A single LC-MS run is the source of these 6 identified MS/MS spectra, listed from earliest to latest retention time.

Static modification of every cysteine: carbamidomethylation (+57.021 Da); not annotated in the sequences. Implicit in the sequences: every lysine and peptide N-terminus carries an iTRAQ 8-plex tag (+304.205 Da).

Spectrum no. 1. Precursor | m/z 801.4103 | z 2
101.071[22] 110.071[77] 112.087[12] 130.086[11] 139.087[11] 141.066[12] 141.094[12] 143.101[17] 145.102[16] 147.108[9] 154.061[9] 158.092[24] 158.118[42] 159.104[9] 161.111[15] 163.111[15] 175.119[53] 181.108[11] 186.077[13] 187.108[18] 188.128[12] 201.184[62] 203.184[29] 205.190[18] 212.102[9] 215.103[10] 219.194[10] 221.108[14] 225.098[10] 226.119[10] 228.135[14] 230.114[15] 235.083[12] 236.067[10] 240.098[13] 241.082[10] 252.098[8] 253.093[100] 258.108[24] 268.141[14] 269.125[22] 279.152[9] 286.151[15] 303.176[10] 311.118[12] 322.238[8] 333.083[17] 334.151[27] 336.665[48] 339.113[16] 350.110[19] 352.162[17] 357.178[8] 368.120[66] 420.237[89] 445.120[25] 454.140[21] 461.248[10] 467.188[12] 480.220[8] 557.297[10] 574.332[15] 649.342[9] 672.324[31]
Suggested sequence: DHDVQELGTQR
Chance of being right: 99%
Modified residues: only the fixed ones
Ion assignments:
175.12 → y1 +R
303.18 → y2 +Q
461.25 → y4 +GT
574.33 → y5 +L
420.24 → b1 +D
557.30 → b2 +H
672.32 → b3 +D
158.09 → y1-NH3
286.15 → y2-NH3
279.15 → y5-NH3²⁺
352.16 → int. HDV
357.18 → int. VQE
480.22 → int. HDVQ
101.07 → imm Q
110.07 → imm H
112.09 → imm R-NH3

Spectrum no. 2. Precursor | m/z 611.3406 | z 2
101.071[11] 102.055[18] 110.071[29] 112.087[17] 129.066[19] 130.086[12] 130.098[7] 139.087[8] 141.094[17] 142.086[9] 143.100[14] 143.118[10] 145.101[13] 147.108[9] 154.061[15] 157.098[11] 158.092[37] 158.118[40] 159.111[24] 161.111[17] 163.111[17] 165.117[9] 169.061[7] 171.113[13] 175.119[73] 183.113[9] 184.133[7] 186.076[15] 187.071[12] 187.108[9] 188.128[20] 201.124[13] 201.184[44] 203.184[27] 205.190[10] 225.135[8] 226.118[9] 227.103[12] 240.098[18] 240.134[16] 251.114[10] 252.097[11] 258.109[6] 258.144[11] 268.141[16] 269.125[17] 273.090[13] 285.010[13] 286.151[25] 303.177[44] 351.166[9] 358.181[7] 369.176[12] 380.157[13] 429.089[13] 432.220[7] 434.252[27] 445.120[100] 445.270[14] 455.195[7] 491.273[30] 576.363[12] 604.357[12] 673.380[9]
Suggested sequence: EGLSVEQR
Chance of being right: 99%
Modified residues: only the fixed ones
Ion assignments:
175.12 → y1 +R
303.18 → y2 +Q
432.22 → y3 +E
434.25 → b1 +E
491.27 → b2 +G
604.36 → b3 +L
158.09 → y1-NH3
286.15 → y2-NH3
673.38 → b4-H2O
576.36 → a3
240.13 → int. GLS-H2O
258.14 → int. GLS
101.07 → imm Q
102.06 → imm E
112.09 → imm R-NH3

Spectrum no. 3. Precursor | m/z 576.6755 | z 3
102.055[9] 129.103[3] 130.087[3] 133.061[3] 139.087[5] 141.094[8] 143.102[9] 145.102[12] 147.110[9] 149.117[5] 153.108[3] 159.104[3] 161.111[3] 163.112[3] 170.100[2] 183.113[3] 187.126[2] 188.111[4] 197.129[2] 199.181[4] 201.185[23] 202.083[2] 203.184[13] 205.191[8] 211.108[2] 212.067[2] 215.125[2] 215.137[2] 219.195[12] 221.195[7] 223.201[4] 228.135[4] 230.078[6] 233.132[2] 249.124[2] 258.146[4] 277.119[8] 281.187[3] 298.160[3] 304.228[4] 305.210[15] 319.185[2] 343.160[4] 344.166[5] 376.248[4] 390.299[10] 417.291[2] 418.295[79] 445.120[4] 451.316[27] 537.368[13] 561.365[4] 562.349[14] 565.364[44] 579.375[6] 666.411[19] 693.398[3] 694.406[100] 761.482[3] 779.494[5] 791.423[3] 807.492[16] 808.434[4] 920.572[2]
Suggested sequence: LFEILNDQK
Chance of being right: 98%
Modified residues: only the fixed ones
Ion assignments:
451.32 → y1 +K
579.38 → y2 +Q
418.30 → b1 +L
565.36 → b2 +F
694.41 → b3 +E
807.49 → b4 +I
920.57 → b5 +L
561.37 → y2-H2O
562.35 → y2-NH3
791.42 → y4-NH3
390.30 → a1
537.37 → a2
666.41 → a3
779.49 → a4
202.08 → int. ND-CO
228.14 → int. LN
230.08 → int. ND
249.12 → int. FE-CO
277.12 → int. FE
343.16 → int. LND
102.06 → imm E
305.21 → intact tag

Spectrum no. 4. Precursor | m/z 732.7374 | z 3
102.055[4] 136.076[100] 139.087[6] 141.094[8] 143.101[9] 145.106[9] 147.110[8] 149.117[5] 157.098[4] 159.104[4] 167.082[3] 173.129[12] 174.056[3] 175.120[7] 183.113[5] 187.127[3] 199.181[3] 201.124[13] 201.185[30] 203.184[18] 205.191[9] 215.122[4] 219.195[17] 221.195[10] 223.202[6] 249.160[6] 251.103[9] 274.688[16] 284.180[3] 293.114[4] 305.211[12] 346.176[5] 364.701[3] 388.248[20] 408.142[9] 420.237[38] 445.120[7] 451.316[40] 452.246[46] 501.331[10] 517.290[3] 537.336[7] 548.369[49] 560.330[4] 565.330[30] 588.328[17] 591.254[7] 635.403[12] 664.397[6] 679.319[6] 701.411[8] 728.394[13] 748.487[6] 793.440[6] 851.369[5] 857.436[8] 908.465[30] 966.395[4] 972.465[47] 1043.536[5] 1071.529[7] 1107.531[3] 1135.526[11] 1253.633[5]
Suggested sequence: M[+15.9949]IYEDYISILSPK
Chance of being right: 99%
Modified residues: oxidation on M1
Ion assignments:
451.32 → y1 +K
548.37 → y2 +P
274.69 → y2²⁺
635.40 → y3 +S
748.49 → y4 +L
452.25 → b1 +M[+15.9949]
565.33 → b2 +I
728.39 → b3 +Y
857.44 → b4 +E
972.47 → b5 +D
1135.53 → b6 +Y
501.33 → b2-CH4SO
664.40 → b3-CH4SO
793.44 → b4-CH4SO
908.47 → b5-CH4SO
1071.53 → b6-CH4SO
537.34 → a2
1107.53 → a6
173.13 → int. IS-CO
183.11 → int. IS-H2O
201.12 → int. IS
293.11 → int. YE
408.14 → int. YED
102.06 → imm E
136.08 → imm Y
305.21 → intact tag

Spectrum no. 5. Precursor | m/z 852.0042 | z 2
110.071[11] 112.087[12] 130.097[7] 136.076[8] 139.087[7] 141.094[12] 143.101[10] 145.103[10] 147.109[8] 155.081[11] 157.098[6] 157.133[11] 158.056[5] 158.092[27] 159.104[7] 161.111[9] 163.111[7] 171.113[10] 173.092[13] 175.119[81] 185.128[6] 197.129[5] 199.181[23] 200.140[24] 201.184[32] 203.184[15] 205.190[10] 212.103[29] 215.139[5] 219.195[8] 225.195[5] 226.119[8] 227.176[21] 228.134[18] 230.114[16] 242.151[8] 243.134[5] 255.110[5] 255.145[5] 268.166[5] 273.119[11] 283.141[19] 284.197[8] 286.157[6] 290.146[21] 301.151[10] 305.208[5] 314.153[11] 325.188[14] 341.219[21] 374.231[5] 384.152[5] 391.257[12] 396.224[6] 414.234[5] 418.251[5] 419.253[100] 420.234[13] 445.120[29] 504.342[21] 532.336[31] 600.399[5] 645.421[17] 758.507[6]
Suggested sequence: NLLLLGATAIEDR
Chance of being right: 99%
Modified residues: only the fixed ones
Ion assignments:
175.12 → y1 +R
290.15 → y2 +D
419.25 → b1 +N
532.34 → b2 +L
645.42 → b3 +L
758.51 → b4 +L
158.09 → y1-NH3
273.12 → y2-NH3
391.26 → a1
504.34 → a2
212.10 → int. GAT-H2O
230.11 → int. GAT
242.15 → int. LGA
284.20 → int. LLG
301.15 → int. GATA
112.09 → imm R-NH3
305.21 → intact tag

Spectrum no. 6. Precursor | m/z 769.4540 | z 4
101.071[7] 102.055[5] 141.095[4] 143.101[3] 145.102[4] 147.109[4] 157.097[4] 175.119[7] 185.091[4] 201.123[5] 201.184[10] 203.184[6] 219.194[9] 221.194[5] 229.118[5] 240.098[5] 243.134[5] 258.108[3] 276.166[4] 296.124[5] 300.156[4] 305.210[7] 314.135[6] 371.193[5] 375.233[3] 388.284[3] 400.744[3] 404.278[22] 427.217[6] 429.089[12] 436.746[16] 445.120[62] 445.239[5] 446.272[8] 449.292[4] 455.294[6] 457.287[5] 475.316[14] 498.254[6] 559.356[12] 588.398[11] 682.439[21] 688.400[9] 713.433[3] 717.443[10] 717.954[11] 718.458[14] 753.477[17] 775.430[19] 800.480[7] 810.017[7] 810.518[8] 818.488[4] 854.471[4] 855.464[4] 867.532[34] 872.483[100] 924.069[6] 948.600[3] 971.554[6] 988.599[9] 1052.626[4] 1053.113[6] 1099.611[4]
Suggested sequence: VALETLKAALDLEQVPSELAVTR
Chance of being right: 99%
Modified residues: only the fixed ones
Ion assignments:
175.12 → y1 +R
276.17 → y2 +T
375.23 → y3 +V
446.27 → y4 +A
559.36 → y5 +L
688.40 → y6 +E
775.43 → y7 +S
872.48 → y8 +P
436.75 → y8²⁺
971.55 → y9 +V
1099.61 → y10 +Q
404.28 → b1 +V
475.32 → b2 +A
588.40 → b3 +L
717.44 → b4 +E
818.49 → b5 +T
682.44 → b7²⁺ +LK
717.95 → b8²⁺ +A
753.48 → b9²⁺ +A
810.02 → b10²⁺ +L
867.53 → b11²⁺ +D
924.07 → b12²⁺ +L
988.60 → b13²⁺ +E
1052.63 → b14²⁺ +Q
854.47 → y8-H2O
855.46 → y8-NH3
800.48 → b5-H2O
157.10 → int. PS-CO
185.09 → int. PS
201.12 → int. VT
229.12 → int. LD
240.10 → int. EQ-H2O
243.13 → int. LE
258.11 → int. EQ
296.12 → int. PSE-H2O
300.16 → int. ALD
314.14 → int. PSE
371.19 → int. LEQ
427.22 → int. PSEL
498.25 → int. PSELA
101.07 → imm Q
102.06 → imm E
305.21 → intact tag
718.46 → b8²⁺ isotope
810.52 → b10²⁺ isotope
1053.11 → b14²⁺ isotope

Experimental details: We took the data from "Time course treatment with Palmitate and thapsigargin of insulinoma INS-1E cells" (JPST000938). Organism(s): Rattus rattus. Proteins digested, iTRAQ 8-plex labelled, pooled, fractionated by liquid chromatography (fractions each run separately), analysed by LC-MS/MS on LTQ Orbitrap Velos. Conditions of this sample: material: INS-1E insulinoma cells; strain: INS-1E. Proteolytic enzyme: trypsin. The peptide ions were fragmented by HCD; the mass spectrometer was LTQ Orbitrap Velos.